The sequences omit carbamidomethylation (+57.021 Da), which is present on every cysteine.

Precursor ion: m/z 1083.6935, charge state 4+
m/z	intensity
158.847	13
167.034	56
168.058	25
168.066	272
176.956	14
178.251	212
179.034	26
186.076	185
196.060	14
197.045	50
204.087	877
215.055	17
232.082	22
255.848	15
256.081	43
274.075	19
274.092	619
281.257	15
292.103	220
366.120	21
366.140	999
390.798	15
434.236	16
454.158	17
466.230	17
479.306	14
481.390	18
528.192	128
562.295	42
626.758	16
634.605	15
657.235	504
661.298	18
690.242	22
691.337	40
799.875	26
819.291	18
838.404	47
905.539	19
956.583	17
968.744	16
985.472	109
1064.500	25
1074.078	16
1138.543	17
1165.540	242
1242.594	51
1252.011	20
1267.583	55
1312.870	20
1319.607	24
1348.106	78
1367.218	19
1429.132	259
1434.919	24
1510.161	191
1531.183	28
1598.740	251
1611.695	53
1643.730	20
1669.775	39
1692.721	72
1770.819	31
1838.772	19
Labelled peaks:
434.236: y4
562.295: y5 +Q
691.337: y6 +E
838.404: y7 +F
985.472: y8 +F
1598.740: y15
799.875: y15^2+
1669.775: y16 +A
1770.819: y17 +T
1138.543: y10-NH3
168.066: oxonium HexNAc-2H2O
186.076: oxonium HexNAc-H2O
204.087: oxonium HexNAc
274.092: oxonium NeuAc-H2O
292.103: oxonium NeuAc
366.140: oxonium HexHexNAc
528.192: oxonium Hex2HexNAc
657.235: oxonium HexHexNAcNeuAc
1165.540: Y1^2+
1348.106: Y3^2+
1429.132: Y4^2+
1510.161: Y5^2+
Interpretation: EN(HexNAc4Hex5NeuAc2)LTAPGSDSAVFFEQGTTR
Estimated confidence: probable
Modified residues: an N-glycan of composition HexNAc4Hex5NeuAc2 on N2; Molecular formula: C175H275N31O95; Theoretical neutral mass: 4330.7641 Da; Mass error: -4.4 ppm; Bonds covered: 8 of 19; Source protein: Ceruloplasmin (CP, P00450); Position in protein: 396-415; Taxon: Homo sapiens; Observed mass: 4330.745 Da; Order not shown by the fragments: E1-L3, P6-V12, G17-R20

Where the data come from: Sampled organism(s): Homo sapiens. Sample details: material: blood plasma IgG; clinical group: healthy control. Digest: trypsin. The instrument was Orbitrap Fusion Lumos, and the fragmentation method was HCD.